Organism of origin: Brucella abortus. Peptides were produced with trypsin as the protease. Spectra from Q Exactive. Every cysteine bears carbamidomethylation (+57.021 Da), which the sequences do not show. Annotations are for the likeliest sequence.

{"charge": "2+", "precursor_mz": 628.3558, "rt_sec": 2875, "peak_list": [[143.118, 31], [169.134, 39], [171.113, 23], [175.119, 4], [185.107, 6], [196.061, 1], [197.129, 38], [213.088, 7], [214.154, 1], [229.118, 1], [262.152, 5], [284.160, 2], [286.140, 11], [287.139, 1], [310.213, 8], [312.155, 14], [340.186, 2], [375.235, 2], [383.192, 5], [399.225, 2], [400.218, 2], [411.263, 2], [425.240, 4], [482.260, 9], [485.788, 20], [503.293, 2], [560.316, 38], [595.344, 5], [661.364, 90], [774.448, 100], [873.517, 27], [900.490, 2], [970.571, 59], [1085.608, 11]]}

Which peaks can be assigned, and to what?
mz,ion
774.45,y7
661.36,y6
970.57,y9
169.13,int(PV-CO)
197.13,int(PV)
560.32,y5
143.12,a2
873.52,y8
171.11,b2
485.79,y9²⁺
312.16,int(DPV)
286.14,b3
482.26,b5
310.21,int(PVI)
213.09,int(DP)
383.19,b4
595.34,b6
262.15,y2
425.24,int(LDPV)
175.12,y1
375.24,y3
411.26,int(PVIT)
503.29,y4
400.22,int(ITGQ)
229.12,int(LD)

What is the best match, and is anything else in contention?
GLDPVITGQLSR (prob. 0.99)

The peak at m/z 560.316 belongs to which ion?
The peak at m/z 560.316 belongs to y5, i.e. the last 5 residues (GQLSR), charge 1+.

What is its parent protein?
Cytoplasmic protein (BruAb1_1722, Q57BE3), residues 51 to 62.

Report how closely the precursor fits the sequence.
With a calculated m/z of 628.3539, the error comes to +3.1 ppm.